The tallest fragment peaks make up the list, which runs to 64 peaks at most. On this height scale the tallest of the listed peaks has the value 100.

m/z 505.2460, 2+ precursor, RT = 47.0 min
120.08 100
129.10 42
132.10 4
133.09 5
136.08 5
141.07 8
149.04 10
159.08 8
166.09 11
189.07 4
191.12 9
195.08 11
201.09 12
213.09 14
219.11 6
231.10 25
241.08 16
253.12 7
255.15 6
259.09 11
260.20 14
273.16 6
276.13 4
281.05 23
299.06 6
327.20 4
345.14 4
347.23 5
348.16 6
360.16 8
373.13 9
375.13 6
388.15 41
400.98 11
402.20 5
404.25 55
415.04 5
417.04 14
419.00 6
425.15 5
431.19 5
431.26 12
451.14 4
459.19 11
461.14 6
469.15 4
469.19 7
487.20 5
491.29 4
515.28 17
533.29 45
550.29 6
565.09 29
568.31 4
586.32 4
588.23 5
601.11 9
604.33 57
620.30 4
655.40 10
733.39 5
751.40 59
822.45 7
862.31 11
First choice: EEFAEGSKI
Confidence: firm, 99%
Modifications: none
Theoretical neutral mass: 1008.4764 Da
Precursor error: +1.0 ppm
Bonds covered: 7 of 8
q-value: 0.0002
Residues the ladder does not order: none
Fragment annotation: 120.08 -> F immonium, 751.40 -> y7, 604.33 -> y6, 404.25 -> y4, 533.29 -> y5, 388.15 -> b3-18, 231.10 -> a2, 515.28 -> y5-18, 241.08 -> b2-18, 260.20 -> y2, 201.09 -> AE internal, 259.09 -> b2, 459.19 -> b4-18, 191.12 -> FA-28 internal, 273.16 -> GSK internal, 219.11 -> FA internal, 255.15 -> GSK-18 internal, 348.16 -> EFA internal, 588.23 -> b5-18, 733.39 -> y7-18, 347.23 -> y3, 431.19 -> b8-17^2+, 402.20 -> EGSK internal, 132.10 -> y1, 586.32 -> y6-18, 345.14 -> AEGS internal

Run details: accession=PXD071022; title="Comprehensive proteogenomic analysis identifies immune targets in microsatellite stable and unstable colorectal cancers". The sample was taken from Homo sapiens. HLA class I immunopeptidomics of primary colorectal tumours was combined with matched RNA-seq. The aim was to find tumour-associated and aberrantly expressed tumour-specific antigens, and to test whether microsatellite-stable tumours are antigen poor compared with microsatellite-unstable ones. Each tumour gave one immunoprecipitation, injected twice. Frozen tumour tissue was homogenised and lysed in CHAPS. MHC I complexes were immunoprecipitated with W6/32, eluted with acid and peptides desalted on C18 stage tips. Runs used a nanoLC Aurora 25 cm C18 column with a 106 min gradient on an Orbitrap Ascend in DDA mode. The sample: material: primary tumor tissue (sigmoid colon); clinical group: colon adenocarcinoma; extract: HLA class I peptides (W6/32 immunoprecipitation). Protease: none. MS used: Orbitrap Ascend.